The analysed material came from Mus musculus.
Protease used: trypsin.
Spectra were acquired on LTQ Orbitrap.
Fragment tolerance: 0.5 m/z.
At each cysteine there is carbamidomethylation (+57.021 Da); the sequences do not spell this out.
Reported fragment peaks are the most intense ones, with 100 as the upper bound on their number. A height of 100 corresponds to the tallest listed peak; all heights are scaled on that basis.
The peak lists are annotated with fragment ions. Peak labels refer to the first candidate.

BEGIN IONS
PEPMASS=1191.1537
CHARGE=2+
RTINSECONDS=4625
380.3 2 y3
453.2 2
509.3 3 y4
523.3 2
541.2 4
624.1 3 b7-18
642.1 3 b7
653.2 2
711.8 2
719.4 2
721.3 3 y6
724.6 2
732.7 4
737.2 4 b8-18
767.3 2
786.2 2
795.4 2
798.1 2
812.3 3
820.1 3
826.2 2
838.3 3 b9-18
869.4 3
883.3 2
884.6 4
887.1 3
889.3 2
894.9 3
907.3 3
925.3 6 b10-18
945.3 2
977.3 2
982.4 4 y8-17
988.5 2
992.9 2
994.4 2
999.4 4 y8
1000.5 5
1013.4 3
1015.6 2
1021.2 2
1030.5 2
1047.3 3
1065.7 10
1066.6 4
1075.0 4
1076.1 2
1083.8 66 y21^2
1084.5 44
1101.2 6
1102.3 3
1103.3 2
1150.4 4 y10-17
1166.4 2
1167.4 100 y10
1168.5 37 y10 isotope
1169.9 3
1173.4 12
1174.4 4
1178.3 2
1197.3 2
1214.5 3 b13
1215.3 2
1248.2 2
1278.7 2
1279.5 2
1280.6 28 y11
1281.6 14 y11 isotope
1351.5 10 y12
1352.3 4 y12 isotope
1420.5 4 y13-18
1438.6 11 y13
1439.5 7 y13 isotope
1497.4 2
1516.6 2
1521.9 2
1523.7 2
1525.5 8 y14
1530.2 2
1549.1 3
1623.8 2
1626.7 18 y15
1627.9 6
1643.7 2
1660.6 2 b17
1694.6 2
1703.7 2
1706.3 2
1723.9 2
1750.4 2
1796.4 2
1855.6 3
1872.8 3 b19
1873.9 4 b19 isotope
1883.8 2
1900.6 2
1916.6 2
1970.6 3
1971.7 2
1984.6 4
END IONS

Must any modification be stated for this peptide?
Yes, a heavy SILAC label on K23.

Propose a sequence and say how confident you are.
1. TIPVSSGITSSALPADYLVEINK(+6), 99%

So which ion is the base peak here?
m/z: 1167.4 | Ion: y10 | Description: the last 10 residues (PADYLVEINK), charge 1+

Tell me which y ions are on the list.
y3, y4, y6, y8, y10, y11, y12, y13, y14, y15 and y21.

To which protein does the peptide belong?
Utrophin (Utrn, E9Q6R7), residues 1856 to 1878.